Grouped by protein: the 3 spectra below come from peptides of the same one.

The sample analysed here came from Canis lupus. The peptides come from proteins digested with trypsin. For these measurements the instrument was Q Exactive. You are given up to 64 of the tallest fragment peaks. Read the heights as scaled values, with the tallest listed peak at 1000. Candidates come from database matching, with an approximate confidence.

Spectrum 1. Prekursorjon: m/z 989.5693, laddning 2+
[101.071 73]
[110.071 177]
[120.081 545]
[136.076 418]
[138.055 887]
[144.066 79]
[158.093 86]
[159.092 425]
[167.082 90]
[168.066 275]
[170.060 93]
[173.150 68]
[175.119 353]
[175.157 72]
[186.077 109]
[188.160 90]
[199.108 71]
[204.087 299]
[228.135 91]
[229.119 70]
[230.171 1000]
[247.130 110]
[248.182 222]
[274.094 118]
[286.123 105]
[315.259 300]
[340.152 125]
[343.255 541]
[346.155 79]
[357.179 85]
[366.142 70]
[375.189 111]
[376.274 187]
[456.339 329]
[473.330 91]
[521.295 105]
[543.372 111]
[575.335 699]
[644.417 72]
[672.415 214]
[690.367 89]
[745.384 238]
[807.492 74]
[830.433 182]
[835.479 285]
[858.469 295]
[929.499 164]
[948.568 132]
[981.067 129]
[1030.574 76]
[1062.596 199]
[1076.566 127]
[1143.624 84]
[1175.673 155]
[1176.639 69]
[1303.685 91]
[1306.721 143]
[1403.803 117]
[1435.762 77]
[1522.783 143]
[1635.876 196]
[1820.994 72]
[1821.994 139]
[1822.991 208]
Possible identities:
- (+229.16)-LLSEYINIIDVLGMR 99%
Peak assignments:
[101.071 73] = ?
[110.071 177] = ?
[120.081 545] = ?
[136.076 418] = Imm-Y
[138.055 887] = ?
[144.066 79] = ?
[158.093 86] = y1-NH3
[159.092 425] = ?
[167.082 90] = ?
[168.066 275] = ?
[170.060 93] = ?
[173.150 68] = ?
[175.119 353] = y1
[175.157 72] = ?
[186.077 109] = ?
[188.160 90] = ?
[199.108 71] = ?
[204.087 299] = ?
[228.135 91] = ?
[229.119 70] = ?
[230.171 1000] = tag ion
[247.130 110] = ?
[248.182 222] = ?
[274.094 118] = ?
[286.123 105] = ?
[315.259 300] = a1
[340.152 125] = ?
[343.255 541] = b1
[346.155 79] = y3-NH3
[357.179 85] = ?
[366.142 70] = ?
[375.189 111] = ?
[376.274 187] = ?
[456.339 329] = b2
[473.330 91] = ?
[521.295 105] = ?
[543.372 111] = b3
[575.335 699] = y5
[644.417 72] = a4
[672.415 214] = b4
[690.367 89] = y6
[745.384 238] = ?
[807.492 74] = ?
[830.433 182] = ?
[835.479 285] = b5
[858.469 295] = ?
[929.499 164] = ?
[948.568 132] = b6
[981.067 129] = ?
[1030.574 76] = y9
[1062.596 199] = b7
[1076.566 127] = ?
[1143.624 84] = ?
[1175.673 155] = ?
[1176.639 69] = ?
[1303.685 91] = ?
[1306.721 143] = y11
[1403.803 117] = b10
[1435.762 77] = y12
[1522.783 143] = y13
[1635.876 196] = y14
[1820.994 72] = ?
[1821.994 139] = ?
[1822.991 208] = ?

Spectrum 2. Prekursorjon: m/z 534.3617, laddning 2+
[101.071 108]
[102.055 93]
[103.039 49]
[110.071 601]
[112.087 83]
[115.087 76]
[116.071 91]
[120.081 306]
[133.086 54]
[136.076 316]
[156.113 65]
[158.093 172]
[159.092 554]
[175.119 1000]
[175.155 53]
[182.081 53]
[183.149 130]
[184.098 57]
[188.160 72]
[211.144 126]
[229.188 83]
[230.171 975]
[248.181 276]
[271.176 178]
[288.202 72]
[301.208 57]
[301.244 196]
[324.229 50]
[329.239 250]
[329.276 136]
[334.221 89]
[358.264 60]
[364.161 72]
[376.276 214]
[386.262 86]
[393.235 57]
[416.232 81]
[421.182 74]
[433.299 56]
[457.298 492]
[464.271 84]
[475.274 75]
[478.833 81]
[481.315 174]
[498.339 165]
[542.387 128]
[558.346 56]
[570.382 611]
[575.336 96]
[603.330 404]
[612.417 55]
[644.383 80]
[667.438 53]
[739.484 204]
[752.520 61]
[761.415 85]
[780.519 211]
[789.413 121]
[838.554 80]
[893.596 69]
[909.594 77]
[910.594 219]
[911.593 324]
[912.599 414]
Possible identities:
- (+229.16)-VQIPILR 99%
Peak assignments:
[101.071 108] = Imm-Q
[102.055 93] = ?
[103.039 49] = ?
[110.071 601] = ?
[112.087 83] = Imm-R-NH3
[115.087 76] = ?
[116.071 91] = ?
[120.081 306] = ?
[133.086 54] = ?
[136.076 316] = ?
[156.113 65] = ?
[158.093 172] = y1-NH3
[159.092 554] = ?
[175.119 1000] = y1
[175.155 53] = ?
[182.081 53] = ?
[183.149 130] = ?
[184.098 57] = ?
[188.160 72] = ?
[211.144 126] = ?
[229.188 83] = ?
[230.171 975] = tag ion
[248.181 276] = ?
[271.176 178] = y2-NH3
[288.202 72] = y2
[301.208 57] = ?
[301.244 196] = a1
[324.229 50] = internal IPI
[329.239 250] = b1
[329.276 136] = ?
[334.221 89] = ?
[358.264 60] = ?
[364.161 72] = ?
[376.276 214] = ?
[386.262 86] = ?
[393.235 57] = ?
[416.232 81] = ?
[421.182 74] = ?
[433.299 56] = ?
[457.298 492] = b2
[464.271 84] = ?
[475.274 75] = ?
[478.833 81] = ?
[481.315 174] = y4-NH3
[498.339 165] = y4
[542.387 128] = a3
[558.346 56] = ?
[570.382 611] = b3
[575.336 96] = ?
[603.330 404] = ?
[612.417 55] = ?
[644.383 80] = ?
[667.438 53] = b4
[739.484 204] = y6
[752.520 61] = a5
[761.415 85] = ?
[780.519 211] = b5
[789.413 121] = ?
[838.554 80] = ?
[893.596 69] = b6
[909.594 77] = ?
[910.594 219] = ?
[911.593 324] = ?
[912.599 414] = ?

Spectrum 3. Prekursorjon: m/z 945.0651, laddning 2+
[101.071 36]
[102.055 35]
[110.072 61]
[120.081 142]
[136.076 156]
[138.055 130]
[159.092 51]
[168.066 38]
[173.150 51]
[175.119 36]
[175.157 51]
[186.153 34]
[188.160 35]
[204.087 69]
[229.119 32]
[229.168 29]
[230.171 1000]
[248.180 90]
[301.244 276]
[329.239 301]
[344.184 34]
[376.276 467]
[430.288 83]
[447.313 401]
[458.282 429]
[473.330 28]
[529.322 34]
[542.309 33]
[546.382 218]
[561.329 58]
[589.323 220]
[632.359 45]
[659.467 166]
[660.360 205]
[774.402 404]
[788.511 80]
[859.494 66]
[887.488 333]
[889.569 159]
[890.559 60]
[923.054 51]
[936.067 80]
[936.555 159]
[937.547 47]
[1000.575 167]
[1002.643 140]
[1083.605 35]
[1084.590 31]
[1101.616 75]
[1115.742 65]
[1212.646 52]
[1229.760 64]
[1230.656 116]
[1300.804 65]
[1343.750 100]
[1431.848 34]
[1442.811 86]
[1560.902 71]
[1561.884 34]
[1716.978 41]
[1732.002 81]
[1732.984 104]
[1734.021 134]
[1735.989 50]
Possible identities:
- (+229.16)-VEMANLLTELVAK(+229.16) 99%
Peak assignments:
[101.071 36] = ?
[102.055 35] = Imm-E
[110.072 61] = ?
[120.081 142] = ?
[136.076 156] = ?
[138.055 130] = ?
[159.092 51] = ?
[168.066 38] = ?
[173.150 51] = ?
[175.119 36] = ?
[175.157 51] = ?
[186.153 34] = ?
[188.160 35] = ?
[204.087 69] = ?
[229.119 32] = ?
[229.168 29] = ?
[230.171 1000] = tag ion
[248.180 90] = ?
[301.244 276] = a1
[329.239 301] = b1
[344.184 34] = internal LTE
[376.276 467] = y1
[430.288 83] = a2
[447.313 401] = y2
[458.282 429] = b2
[473.330 28] = ?
[529.322 34] = ?
[542.309 33] = ?
[546.382 218] = y3
[561.329 58] = a3
[589.323 220] = b3
[632.359 45] = ?
[659.467 166] = y4
[660.360 205] = b4
[774.402 404] = b5
[788.511 80] = y5
[859.494 66] = a6
[887.488 333] = b6
[889.569 159] = ?
[890.559 60] = ?
[923.054 51] = ?
[936.067 80] = prec-H2O++
[936.555 159] = prec-NH3++
[937.547 47] = ?
[1000.575 167] = b7
[1002.643 140] = y7
[1083.605 35] = b8-H2O
[1084.590 31] = b8-NH3
[1101.616 75] = b8
[1115.742 65] = ?
[1212.646 52] = b9-H2O
[1229.760 64] = y9
[1230.656 116] = b9
[1300.804 65] = y10
[1343.750 100] = b10
[1431.848 34] = y11
[1442.811 86] = b11
[1560.902 71] = y12
[1561.884 34] = ?
[1716.978 41] = ?
[1732.002 81] = ?
[1732.984 104] = ?
[1734.021 134] = ?
[1735.989 50] = ?

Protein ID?
Apolipoprotein B (APOB, A0A8I3S4D1).